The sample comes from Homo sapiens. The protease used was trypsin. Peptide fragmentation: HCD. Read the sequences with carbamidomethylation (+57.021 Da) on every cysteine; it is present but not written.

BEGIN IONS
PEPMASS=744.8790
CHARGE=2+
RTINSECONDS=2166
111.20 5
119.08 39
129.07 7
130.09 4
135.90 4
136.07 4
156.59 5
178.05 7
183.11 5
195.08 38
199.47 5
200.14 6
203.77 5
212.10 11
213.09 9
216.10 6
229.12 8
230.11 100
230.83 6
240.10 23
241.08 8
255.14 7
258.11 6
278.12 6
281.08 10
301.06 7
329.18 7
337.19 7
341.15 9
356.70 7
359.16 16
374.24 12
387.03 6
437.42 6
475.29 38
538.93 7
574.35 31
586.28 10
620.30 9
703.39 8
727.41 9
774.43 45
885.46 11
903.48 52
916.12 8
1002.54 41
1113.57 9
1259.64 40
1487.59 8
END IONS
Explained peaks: [(374.24, "y3"), (475.29, "y4"), (574.35, "y5"), (703.39, "y6"), (774.43, "y7"), (903.48, "y8"), (1002.54, "y9"), (1259.64, "y11"), (230.11, "b2"), (359.16, "b3"), (586.28, "b5"), (130.09, "y1-NH3"), (885.46, "y8-H2O"), (1113.57, "y10-NH3"), (212.10, "b2-H2O"), (213.09, "b2-NH3"), (341.15, "b3-H2O"), (216.10, "TN internal"), (229.12, "VE internal"), (258.11, "QQ(deam) internal"), (329.18, "TNI internal")]
Hits:
1. TQQ(deam)QVEAEVTNIK (prob. 0.99)
PTMs: deamidation on Q3
Elemental formula: C62H105N17O25
Calculated monoisotopic mass: 1487.7468 Da
Precursor mass error: -2.2 ppm
Bond coverage: 9 of 12
Protein: COP9 signalosome complex subunit 7b (COPS7B, Q9H9Q2)
Residues: 205-217
Neutral mass: 1487.743 Da
Residues the ladder does not order: T1-Q2, N11-K13